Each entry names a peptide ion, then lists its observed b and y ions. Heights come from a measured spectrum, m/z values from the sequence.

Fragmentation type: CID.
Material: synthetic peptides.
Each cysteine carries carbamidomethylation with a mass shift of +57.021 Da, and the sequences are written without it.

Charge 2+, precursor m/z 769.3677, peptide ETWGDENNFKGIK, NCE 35
peak 654.323 / 1.000 y11++
peak 1121.559 / 0.458 y10
peak 949.510 / 0.427 y8
peak 704.846 / 0.340 y12++
peak 820.468 / 0.262 y7
peak 317.218 / 0.207 y3
peak 1064.537 / 0.182 y9
peak 1391.623 / 0.175 b12
peak 561.283 / 0.152 y10++
peak 706.425 / 0.147 y6
peak 1307.638 / 0.098 y11
peak 592.382 / 0.092 y5
peak 696.315 / 0.070 b12++
peak 445.313 / 0.069 y4
peak 1221.517 / 0.065 b10
peak 589.225 / 0.059 b5
peak 475.259 / 0.058 y8++
peak 1278.539 / 0.037 b11
peak 1093.422 / 0.034 b9
peak 532.772 / 0.034 y9++
peak 611.262 / 0.026 b10++
peak 718.268 / 0.024 b6
peak 639.773 / 0.022 b11++
peak 417.177 / 0.021 b3
peak 832.311 / 0.021 b7
peak 260.197 / 0.019 y2
peak 474.198 / 0.011 b4
peak 946.354 / 0.007 b8
peak 231.098 / 0.006 b2
peak 1408.686 / 0.006 y12

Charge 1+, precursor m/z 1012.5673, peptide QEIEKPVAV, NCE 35
peak 895.488 / 1.000 b8
peak 824.451 / 0.397 b7
peak 628.330 / 0.391 b5
peak 513.340 / 0.378 y5
peak 500.235 / 0.283 b4
peak 755.466 / 0.212 y7
peak 371.193 / 0.200 b3
peak 385.245 / 0.149 y4
peak 642.382 / 0.143 y6
peak 884.509 / 0.027 y8
peak 725.383 / 0.006 b6

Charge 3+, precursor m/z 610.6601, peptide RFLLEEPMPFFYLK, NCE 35
peak 521.775 / 1.000 y8++
peak 814.450 / 0.625 y6
peak 788.430 / 0.540 b6
peak 407.729 / 0.524 y6++
peak 443.245 / 0.283 b7++
peak 508.765 / 0.281 b8++
peak 1042.543 / 0.166 y8
peak 1016.523 / 0.166 b8
peak 659.388 / 0.138 b5
peak 530.345 / 0.112 b4
peak 586.296 / 0.107 y9++
peak 394.719 / 0.082 b6++
peak 842.434 / 0.054 b13++
peak 417.261 / 0.047 b3
peak 785.892 / 0.040 b12++
peak 423.260 / 0.039 y3
peak 330.197 / 0.037 b5++
peak 557.292 / 0.035 b9++
peak 704.360 / 0.031 b11++
peak 717.397 / 0.027 y5
peak 945.490 / 0.026 y7
peak 570.329 / 0.025 y4
peak 885.483 / 0.022 b7
peak 359.202 / 0.020 y5++
peak 473.249 / 0.018 y7++
peak 260.197 / 0.013 y2
peak 650.818 / 0.009 y10++
peak 1171.586 / 0.008 y9
peak 265.676 / 0.006 b4++
peak 304.177 / 0.006 b2
peak 209.134 / 0.002 b3++
peak 1113.576 / 0.002 b9
peak 763.902 / 0.001 y12++

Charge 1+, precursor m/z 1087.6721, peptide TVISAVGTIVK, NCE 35
peak 517.334 / 1.000 y5
peak 616.403 / 0.665 y6
peak 774.472 / 0.583 y8
peak 571.345 / 0.490 b6
peak 887.556 / 0.444 y9
peak 687.440 / 0.347 y7
peak 729.414 / 0.320 b8
peak 842.498 / 0.280 b9
peak 472.277 / 0.252 b5
peak 628.366 / 0.230 b7
peak 460.313 / 0.230 y4
peak 941.567 / 0.224 b10
peak 359.265 / 0.081 y3
peak 986.624 / 0.056 y10
peak 314.207 / 0.015 b3
peak 401.239 / 0.006 b4

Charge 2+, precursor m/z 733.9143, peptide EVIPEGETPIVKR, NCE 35
peak 563.317 / 1.000 y10++
peak 1125.626 / 0.268 y10
peak 619.859 / 0.175 y11++
peak 899.531 / 0.073 y8
peak 713.467 / 0.051 y6
peak 612.419 / 0.045 y5
peak 669.393 / 0.034 y12++
peak 450.269 / 0.028 y8++
peak 229.118 / 0.024 b2
peak 515.366 / 0.023 y4
peak 1028.573 / 0.020 y9
peak 342.202 / 0.019 b3
peak 1337.779 / 0.018 y12
peak 842.509 / 0.013 y7
peak 303.214 / 0.010 y2
peak 855.409 / 0.009 b8
peak 568.298 / 0.009 b5
peak 1065.546 / 0.007 b10
peak 754.362 / 0.007 b7
peak 402.282 / 0.006 y3
peak 1164.615 / 0.006 b11
peak 1238.710 / 0.005 y11
peak 1292.710 / 0.005 b12
peak 625.319 / 0.004 b6
peak 439.255 / 0.003 b4
peak 646.858 / 0.003 b12++
peak 357.237 / 0.002 y6++
peak 952.462 / 0.002 b9

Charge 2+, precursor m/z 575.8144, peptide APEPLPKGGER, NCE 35
peak 427.248 / 1.000 y8++
peak 853.489 / 0.984 y8
peak 643.352 / 0.574 y6
peak 540.296 / 0.497 y10++
peak 491.769 / 0.153 y9++
peak 298.140 / 0.152 b3
peak 982.532 / 0.151 y9
peak 322.180 / 0.140 y6++
peak 508.277 / 0.121 b5
peak 418.204 / 0.095 y4
peak 976.510 / 0.075 b10
peak 756.436 / 0.050 y7
peak 546.299 / 0.040 y5
peak 733.424 / 0.030 b7
peak 175.119 / 0.028 y1
peak 169.097 / 0.028 b2
peak 378.722 / 0.026 y7++
peak 304.162 / 0.013 y2
peak 361.183 / 0.012 y3
peak 395.193 / 0.009 b4
peak 790.446 / 0.008 b8
peak 1079.584 / 0.008 y10
peak 273.653 / 0.005 y5++
peak 847.467 / 0.005 b9
peak 605.329 / 0.004 b6
peak 424.237 / 0.003 b9++
peak 367.216 / 0.003 b7++